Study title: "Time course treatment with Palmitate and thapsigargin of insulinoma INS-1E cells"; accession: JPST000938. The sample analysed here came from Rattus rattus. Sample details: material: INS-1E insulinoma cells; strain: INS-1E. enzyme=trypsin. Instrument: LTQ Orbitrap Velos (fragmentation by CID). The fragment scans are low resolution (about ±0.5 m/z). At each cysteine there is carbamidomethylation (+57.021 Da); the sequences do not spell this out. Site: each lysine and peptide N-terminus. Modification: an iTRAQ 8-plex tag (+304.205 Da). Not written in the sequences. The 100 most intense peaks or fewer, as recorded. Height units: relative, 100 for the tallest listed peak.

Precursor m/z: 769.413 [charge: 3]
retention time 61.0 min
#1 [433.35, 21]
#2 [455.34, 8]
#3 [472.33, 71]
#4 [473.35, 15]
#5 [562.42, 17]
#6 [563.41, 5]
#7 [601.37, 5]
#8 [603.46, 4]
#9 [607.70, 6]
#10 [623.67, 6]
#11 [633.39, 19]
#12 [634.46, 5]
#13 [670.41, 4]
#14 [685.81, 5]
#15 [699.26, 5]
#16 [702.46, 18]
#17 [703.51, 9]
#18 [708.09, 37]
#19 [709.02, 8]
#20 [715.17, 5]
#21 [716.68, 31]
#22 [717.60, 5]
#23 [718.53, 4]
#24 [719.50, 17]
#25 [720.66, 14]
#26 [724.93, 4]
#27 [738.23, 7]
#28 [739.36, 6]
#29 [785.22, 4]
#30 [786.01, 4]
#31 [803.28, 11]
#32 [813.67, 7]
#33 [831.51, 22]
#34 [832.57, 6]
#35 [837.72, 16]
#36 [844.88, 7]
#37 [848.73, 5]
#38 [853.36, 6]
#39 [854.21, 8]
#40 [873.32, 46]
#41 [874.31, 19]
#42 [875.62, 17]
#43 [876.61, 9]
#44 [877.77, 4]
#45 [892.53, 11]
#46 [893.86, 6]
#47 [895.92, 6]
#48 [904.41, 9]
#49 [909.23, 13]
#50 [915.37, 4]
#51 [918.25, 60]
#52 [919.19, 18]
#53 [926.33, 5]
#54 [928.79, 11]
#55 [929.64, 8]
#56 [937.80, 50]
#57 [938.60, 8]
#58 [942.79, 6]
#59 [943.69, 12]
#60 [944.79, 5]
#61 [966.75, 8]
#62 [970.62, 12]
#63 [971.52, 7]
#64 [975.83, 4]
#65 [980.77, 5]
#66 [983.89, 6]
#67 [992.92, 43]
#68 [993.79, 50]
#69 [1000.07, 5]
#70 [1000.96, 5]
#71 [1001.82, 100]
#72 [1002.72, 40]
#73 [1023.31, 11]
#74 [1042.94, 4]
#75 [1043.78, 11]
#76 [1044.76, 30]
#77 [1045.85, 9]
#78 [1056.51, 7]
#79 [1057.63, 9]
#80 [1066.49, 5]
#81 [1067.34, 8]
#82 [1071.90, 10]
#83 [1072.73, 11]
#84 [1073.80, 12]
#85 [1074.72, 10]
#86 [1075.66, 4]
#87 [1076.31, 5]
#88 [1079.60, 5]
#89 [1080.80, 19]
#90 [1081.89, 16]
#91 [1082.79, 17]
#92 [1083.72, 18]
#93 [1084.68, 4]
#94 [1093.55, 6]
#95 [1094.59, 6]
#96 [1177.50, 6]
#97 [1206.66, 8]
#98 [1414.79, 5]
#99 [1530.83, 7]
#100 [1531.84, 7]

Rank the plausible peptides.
{"QEALEW[+31.9898]LLRETEPISR": 0.90}

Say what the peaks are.
y(4)	472.33
y(5)	601.37
y(6)	702.46
y(7)	831.51
y(11)++	716.68
y(13)++	837.72
y(14)++	873.32
y(15)++	937.80
b(1)	433.35
b(2)	562.42
b(3)	633.39
b(5)	875.62
b(6)	1093.55
b(7)	1206.66
b(10)++	803.28
b(12)++	918.25
b(13)++	966.75
b(14)++	1023.31
y(4)-NH3	455.34
y(11)-NH3	1414.79
y(15)-H2O++	928.79
b(12)-H2O++	909.23
b(15)-H2O++	1057.63
y(4) 13C	473.35
b(2) 13C	563.41
b(3) 13C	634.46
y(6) 13C	703.51
y(7) 13C	832.57
b(5) 13C	876.61
b(6) 13C	1094.59

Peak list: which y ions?
y4, y5, y6, y7, y11, y13, y14 and y15.